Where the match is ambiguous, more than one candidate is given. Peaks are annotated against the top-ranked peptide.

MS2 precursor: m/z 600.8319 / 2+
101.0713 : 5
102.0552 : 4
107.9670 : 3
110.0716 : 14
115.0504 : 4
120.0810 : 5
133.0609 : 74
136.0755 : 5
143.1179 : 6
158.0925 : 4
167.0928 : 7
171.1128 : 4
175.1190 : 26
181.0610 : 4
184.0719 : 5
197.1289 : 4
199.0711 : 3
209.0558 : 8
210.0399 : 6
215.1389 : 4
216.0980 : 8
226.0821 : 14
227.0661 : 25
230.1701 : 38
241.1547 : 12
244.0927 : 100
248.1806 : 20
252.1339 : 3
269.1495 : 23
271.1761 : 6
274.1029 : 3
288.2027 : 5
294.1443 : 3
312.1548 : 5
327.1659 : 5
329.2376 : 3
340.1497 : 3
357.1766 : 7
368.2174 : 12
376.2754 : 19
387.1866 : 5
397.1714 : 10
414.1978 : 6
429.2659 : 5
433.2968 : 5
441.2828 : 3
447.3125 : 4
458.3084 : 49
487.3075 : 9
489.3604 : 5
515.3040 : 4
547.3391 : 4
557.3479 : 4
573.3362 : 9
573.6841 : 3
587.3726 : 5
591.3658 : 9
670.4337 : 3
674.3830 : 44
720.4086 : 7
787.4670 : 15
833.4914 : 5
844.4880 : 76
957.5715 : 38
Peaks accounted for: 175.1190 [y1], 288.2027 [y2], 458.3084 [y4], 573.3362 [y5], 674.3830 [y6], 787.4670 [y7], 844.4880 [y8], 957.5715 [y9], 244.0927 [b2], 357.1766 [b3], 414.1978 [b4], 158.0925 [y1-NH3], 271.1761 [y2-NH3], 441.2828 [y4-NH3], 226.0821 [b2-H2O], 227.0661 [b2-NH3], 340.1497 [b3-NH3], 397.1714 [b4-NH3], 216.0980 [a2], 143.1179 [internal-LG-CO], 171.1128 [internal-LG], 197.1289 [internal-IT-H2O], 215.1389 [internal-IT], 274.1029 [internal-TDG], 387.1866 [internal-GITD], 101.0713 [imm Q]
Suggested sequence: DQLGITDGLIR
Posterior probability: 99%
Modifications: none
Chemical formula: C51H89N15O18
Matched intensity: 57%
Source protein: cystathionine gamma-lyase (A0AAU7YU67)
Neutral mass: 1199.649 Da

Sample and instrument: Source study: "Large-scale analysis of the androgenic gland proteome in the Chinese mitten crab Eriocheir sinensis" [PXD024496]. Sample species: Eriocheir sinensis. The sample: material: androgenic gland. Digestion protease: trypsin. Tandem mass spectra were obtained on Q Exactive HF by means of HCD fragmentation.